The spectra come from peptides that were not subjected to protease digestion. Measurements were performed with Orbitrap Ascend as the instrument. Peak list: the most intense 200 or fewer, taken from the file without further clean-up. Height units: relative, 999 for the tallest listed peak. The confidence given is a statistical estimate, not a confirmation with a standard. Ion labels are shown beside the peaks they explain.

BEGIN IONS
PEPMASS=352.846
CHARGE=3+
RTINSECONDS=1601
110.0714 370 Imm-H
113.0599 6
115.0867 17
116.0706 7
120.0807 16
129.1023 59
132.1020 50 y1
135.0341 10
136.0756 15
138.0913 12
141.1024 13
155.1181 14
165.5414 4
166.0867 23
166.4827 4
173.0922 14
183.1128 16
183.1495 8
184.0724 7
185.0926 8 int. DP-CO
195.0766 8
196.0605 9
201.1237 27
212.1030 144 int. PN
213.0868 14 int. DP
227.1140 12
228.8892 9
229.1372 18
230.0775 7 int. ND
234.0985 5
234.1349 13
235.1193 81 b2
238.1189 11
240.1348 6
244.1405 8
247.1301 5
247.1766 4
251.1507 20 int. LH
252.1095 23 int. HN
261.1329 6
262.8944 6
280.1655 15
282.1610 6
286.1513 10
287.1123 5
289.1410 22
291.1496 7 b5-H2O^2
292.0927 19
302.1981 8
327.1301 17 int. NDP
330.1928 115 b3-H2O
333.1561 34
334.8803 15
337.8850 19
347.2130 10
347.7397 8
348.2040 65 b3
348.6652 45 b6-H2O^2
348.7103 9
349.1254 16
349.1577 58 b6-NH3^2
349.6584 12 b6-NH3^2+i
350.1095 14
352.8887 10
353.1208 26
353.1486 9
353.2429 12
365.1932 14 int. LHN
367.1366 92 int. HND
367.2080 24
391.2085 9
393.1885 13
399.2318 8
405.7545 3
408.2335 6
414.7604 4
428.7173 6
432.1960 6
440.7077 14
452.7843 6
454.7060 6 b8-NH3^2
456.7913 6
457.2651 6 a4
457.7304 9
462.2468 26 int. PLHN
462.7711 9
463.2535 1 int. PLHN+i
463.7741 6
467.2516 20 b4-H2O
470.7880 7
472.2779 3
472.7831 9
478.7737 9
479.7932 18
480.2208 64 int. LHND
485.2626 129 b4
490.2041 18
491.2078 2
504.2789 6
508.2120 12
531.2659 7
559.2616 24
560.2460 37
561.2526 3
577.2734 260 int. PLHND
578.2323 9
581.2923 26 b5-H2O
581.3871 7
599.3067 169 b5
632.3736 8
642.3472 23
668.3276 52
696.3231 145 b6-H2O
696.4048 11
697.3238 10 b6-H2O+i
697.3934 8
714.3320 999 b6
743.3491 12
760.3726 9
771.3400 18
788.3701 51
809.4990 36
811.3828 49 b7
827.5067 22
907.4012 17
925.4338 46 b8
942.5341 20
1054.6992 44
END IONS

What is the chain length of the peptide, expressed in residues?
A total of 9 residues.

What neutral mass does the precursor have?
It comes to 1055.516 Da, via (m/z − 1.00728) × 3.

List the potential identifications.
HPLHNDPNL - confident

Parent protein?
Exosome RNA helicase MTR4 (MTREX, P42285), residues 807 to 815.

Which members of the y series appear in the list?
y1.

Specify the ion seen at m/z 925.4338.
The peak at m/z 925.4338 comes from b8, that is, the first 8 residues (HPLHNDPN), charge 1+.